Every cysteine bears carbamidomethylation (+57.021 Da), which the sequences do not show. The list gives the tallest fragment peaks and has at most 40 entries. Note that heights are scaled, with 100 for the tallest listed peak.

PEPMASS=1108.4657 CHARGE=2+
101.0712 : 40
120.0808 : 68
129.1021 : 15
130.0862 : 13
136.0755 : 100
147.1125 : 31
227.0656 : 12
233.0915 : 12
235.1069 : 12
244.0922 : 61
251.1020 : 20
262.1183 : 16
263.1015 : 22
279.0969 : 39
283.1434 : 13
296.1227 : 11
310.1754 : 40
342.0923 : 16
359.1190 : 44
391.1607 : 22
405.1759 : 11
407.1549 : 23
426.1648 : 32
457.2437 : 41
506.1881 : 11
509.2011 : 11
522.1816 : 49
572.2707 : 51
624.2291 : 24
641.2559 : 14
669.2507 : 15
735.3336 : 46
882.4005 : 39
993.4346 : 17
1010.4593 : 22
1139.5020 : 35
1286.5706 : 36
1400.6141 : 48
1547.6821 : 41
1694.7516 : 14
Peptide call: YDQDFFNFEQFYDFYK, 99%
Modified residues: none | Calculated monoisotopic mass: 2214.9211 Da | Mass error: -1.9 ppm | Share of listed intensity explained: 92% | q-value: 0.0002 | Observed mass: 2214.917 Da | Stretches of unproven order: Y1-D2
Annotated peaks:
147.1125	y1
310.1754	y2
457.2437	y3
572.2707	y4
735.3336	y5
882.4005	y6
1010.4593	y7
1139.5020	y8
1286.5706	y9
1400.6141	y10
1547.6821	y11
1694.7516	y12
279.0969	b2
407.1549	b3
522.1816	b4
669.2507	b5
129.1021	y1-H2O
130.0862	y1-NH3
993.4346	y7-NH3
251.1020	a2
641.2559	a5
235.1069	DF-CO internal
244.0922	DQ internal
262.1183	FN internal
263.1015	DF internal
359.1190	DQD internal
391.1607	QDF internal
405.1759	FEQ internal
426.1648	FYD internal
506.1881	DQDF internal
101.0712	immonium Q
120.0808	immonium F
136.0755	immonium Y

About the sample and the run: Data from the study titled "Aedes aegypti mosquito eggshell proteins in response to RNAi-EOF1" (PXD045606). Taxonomy: Aedes aegypti aegypti. Experimental condition: material: eggshell from mature ovarian follicles; extract: 6 M guanidine hydrochloride extraction, gel band; time: 4 days after blood meal. Enzymatic digestion was performed using trypsin. The instrument in this experiment was Q Exactive Plus.